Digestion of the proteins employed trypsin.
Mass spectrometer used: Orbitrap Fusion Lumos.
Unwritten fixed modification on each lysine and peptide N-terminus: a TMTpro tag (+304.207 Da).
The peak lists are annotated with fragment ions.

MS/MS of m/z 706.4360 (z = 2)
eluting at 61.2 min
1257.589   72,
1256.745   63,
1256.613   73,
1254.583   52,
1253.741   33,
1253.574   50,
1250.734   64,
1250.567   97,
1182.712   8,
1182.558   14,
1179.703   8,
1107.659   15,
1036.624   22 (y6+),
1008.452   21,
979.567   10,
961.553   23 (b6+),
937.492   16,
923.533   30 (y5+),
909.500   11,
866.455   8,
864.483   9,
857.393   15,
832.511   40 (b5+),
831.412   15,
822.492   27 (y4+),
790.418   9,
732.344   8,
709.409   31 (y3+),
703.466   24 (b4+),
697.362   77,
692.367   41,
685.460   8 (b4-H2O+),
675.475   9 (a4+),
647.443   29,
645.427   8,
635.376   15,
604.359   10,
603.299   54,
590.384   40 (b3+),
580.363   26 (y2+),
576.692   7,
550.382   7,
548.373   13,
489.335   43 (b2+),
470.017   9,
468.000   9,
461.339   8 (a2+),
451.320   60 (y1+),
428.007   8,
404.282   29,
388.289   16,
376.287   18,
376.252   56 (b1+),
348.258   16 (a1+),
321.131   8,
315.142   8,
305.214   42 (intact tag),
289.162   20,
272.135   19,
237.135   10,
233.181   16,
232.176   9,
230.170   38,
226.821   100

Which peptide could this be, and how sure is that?
ALTLEEK [0.99]

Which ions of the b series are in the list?
b1, b2, b3, b4, b5 and b6.

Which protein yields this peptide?
Methyltransferase (AZI87_08765, A0A162GZ84), residues 175 to 181; the same sequence is also encoded elsewhere (other genes: 1).

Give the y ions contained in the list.
y1, y2, y3, y4, y5 and y6.